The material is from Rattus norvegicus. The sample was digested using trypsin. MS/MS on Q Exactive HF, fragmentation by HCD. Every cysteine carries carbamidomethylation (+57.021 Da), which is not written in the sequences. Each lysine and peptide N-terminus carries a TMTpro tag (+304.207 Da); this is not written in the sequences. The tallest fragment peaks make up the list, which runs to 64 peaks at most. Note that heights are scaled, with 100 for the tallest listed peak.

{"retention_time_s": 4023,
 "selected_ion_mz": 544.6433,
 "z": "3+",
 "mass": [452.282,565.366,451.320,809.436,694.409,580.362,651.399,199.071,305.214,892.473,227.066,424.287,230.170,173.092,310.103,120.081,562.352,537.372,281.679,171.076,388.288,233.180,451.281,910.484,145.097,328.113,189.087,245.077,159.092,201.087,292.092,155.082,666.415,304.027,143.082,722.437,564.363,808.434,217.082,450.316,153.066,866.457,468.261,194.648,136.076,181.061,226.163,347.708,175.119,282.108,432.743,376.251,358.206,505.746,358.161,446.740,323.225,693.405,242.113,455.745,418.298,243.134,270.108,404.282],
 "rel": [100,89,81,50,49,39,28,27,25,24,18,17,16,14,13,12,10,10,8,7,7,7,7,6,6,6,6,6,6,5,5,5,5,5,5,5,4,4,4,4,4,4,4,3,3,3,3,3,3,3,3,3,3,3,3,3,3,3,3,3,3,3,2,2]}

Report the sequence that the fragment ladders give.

The precursor at m/z 544.6433, charge 3+, has a neutral mass of 1630.908 Da.

Starting from water plus a proton (19.018), the y series reads from the C-terminus:
y1 451.320: +432.302 = K(+304.21)
y2 580.362: +129.042 = E
y3 651.399: +71.037 = A
y4 722.437: +71.038 = A
Mass difference, last y ion to MH+: 909.48 = an unread stretch

b ions, from the N-terminus, starting at a proton (1.007):
b1 452.282: +451.275 = F with the terminal +304.21
b2 565.366: +113.084 = L/I
b3 694.409: +129.043 = E
b4 809.436: +115.027 = D
b5 910.484: +101.048 = T

Spectrum assigned to FIEDTAAEK (calc. 1630.906 Da). The steps do not tell L from I, so the letters chosen there are not shown by the ladders.

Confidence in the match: 99%
Matched peaks: b_1 = 452.282; b_2 = 565.366; y_1 = 451.320; b_4 = 809.436; b_3 = 694.409; y_2 = 580.362; y_3 = 651.399; DT-H2O internal = 199.071; whole tag = 305.214; b_5-H2O = 892.473; ED-H2O internal = 227.066; a_1 = 424.287; TA internal = 173.092; imm F = 120.081; y_2-H2O = 562.352; a_2 = 537.372; y_2-H2O 2+ = 281.679; b_5 = 910.484; TA-CO internal = 145.097; DT-CO internal = 189.087; ED internal = 245.077; AE internal = 201.087; TA-H2O internal = 155.082; a_3 = 666.415; AA internal = 143.082; y_4 = 722.437; DT internal = 217.082; y_1 2+ = 226.163; IED internal = 358.161; IE internal = 243.134